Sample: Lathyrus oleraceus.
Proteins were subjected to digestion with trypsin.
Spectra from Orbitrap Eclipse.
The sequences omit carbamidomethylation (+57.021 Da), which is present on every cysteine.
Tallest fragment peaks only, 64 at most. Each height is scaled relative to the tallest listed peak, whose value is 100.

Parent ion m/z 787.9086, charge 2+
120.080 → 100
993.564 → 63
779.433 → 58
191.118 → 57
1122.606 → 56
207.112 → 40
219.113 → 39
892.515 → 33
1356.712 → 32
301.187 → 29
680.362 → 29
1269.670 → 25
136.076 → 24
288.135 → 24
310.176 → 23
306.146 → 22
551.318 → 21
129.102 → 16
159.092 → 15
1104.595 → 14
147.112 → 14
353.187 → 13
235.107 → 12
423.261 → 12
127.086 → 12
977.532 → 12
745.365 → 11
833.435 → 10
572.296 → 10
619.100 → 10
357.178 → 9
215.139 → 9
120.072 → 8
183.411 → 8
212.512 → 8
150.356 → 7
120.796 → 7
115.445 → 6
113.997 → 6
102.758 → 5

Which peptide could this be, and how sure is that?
{"FASFETIVEQIYK": "secure, 99%"}

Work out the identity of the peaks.
120.08: imm(F), 993.56: y8, 779.43: y6, 191.12: a2, 1122.61: y9, 207.11: int SF-CO, 219.11: b2, 892.52: y7, 1356.71: y11, 680.36: y5, 1269.67: y10, 136.08: imm(Y), 288.14: b3-H2O, 310.18: y2, 306.15: b3, 551.32: y4, 129.10: y1-H2O, 1104.60: y9-H2O, 147.11: y1, 235.11: int SF, 423.26: y3, 357.18: int VEQ, 215.14: int TI